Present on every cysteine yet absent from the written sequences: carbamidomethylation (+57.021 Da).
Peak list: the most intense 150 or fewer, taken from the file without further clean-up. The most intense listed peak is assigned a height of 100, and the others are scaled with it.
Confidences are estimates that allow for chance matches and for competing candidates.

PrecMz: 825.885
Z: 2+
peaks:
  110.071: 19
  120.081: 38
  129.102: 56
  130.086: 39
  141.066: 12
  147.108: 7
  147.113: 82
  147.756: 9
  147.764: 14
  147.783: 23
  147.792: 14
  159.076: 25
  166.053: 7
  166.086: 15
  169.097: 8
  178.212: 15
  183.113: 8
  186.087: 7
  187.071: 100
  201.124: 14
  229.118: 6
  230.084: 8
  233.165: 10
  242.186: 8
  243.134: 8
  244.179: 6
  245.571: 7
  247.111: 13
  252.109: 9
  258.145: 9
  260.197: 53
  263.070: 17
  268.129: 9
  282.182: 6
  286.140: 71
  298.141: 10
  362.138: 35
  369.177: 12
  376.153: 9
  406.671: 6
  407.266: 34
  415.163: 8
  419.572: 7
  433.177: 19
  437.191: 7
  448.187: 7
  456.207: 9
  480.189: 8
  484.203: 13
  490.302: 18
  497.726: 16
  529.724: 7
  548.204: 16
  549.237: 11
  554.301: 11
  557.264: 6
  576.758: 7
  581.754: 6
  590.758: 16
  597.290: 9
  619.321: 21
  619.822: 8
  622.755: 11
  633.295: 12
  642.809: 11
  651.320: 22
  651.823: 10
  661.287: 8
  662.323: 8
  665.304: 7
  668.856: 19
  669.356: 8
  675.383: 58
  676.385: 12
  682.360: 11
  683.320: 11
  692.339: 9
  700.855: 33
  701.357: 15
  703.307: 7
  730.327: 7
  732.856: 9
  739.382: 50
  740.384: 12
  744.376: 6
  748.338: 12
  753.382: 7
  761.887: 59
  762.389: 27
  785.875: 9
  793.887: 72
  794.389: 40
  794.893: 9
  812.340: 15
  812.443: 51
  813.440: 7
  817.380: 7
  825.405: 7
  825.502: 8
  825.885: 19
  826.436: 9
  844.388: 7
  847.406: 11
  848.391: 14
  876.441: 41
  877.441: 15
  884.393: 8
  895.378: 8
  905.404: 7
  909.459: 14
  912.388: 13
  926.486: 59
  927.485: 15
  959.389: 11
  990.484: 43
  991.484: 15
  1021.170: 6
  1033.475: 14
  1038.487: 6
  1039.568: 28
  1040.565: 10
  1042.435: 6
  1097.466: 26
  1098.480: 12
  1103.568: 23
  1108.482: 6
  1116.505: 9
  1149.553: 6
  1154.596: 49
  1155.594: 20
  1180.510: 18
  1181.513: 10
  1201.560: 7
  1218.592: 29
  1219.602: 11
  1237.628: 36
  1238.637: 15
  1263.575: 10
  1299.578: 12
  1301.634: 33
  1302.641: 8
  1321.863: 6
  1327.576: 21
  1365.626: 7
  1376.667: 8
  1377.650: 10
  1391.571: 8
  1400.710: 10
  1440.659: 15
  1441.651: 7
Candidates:
- GEVM(ox)DLNHGQM(ox)FLK, 99%
Mods: oxidation on M4 and oxidation on M11; Elemental formula: C70H111N19O23S2; Calculated mass: 1649.7542 Da; Intensity explained: 72%; Precursor neutral mass: 1649.755 Da
Identified fragments:
110.07: immonium H
120.08: immonium F
129.10: y1-H2O
130.09: y1-NH3
147.11: y1
159.08: a2
186.09: internal GQ
187.07: b2
201.12: internal EV-CO
229.12: internal EV
242.19: y2-H2O
247.11: internal VM(ox)
252.11: internal NH
258.15: a3
260.20: y2
263.07: internal M(ox)D
268.13: b3-H2O
286.14: b3
362.14: internal VM(ox)D
369.18: b4-CH4SO
376.15: internal EVM(ox)
407.27: y3
415.16: b4-H2O
433.18: b4
437.19: internal NHGQ
448.19: b8-NH3++
480.19: internal GQM(ox)F
484.20: b5-CH4SO
490.30: y4-CH4SO
548.20: b5
549.24: b10++
554.30: y4
597.29: b6-CH4SO
622.76: b11++
633.30: a6
651.32: y11-CH4SO++
651.82: y11-CH4SO++ isotope
661.29: b6
675.38: y6-CH4SO
676.39: y6-CH4SO isotope
682.36: y5
683.32: y11++
700.86: y12-CH4SO++
701.36: y12-CH4SO++ isotope
732.86: y12++
739.38: y6
740.38: y6 isotope
793.89: precursor-CH4SO++
794.39: precursor-CH4SO++ isotope
794.89: precursor-CH4SO++ 2nd isotope
812.44: y7-CH4SO
813.44: y7-CH4SO isotope
825.89: precursor++
848.39: b8-CH4SO
876.44: y7
877.44: y7 isotope
884.39: a8
905.40: b9-CH4SO
912.39: b8
926.49: y8-CH4SO
927.49: y8-CH4SO isotope
990.48: y8
991.48: y8 isotope
1033.48: b10-CH4SO
1039.57: y9-CH4SO
1040.57: y9-CH4SO isotope
1097.47: b10
1098.48: b10 isotope
1103.57: y9
1154.60: y10-CH4SO
1155.59: y10-CH4SO isotope
1180.51: b11-CH4SO
1181.51: b11-CH4SO isotope
1201.56: y10-NH3
1218.59: y10
1219.60: y10 isotope
1301.63: y11-CH4SO
1302.64: y11-CH4SO isotope
1327.58: b12-CH4SO
1365.63: y11
1391.57: b12
1400.71: y12-CH4SO
1440.66: b13-CH4SO
1441.65: b13-CH4SO isotope

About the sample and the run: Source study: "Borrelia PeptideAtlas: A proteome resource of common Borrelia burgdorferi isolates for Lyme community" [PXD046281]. The sample was prepared from Borreliella burgdorferi. The sample: run type: fraction series; strain: B31-5A4; extract: total proteome, high pH reversed-phase fractionation; fraction: fraction 1.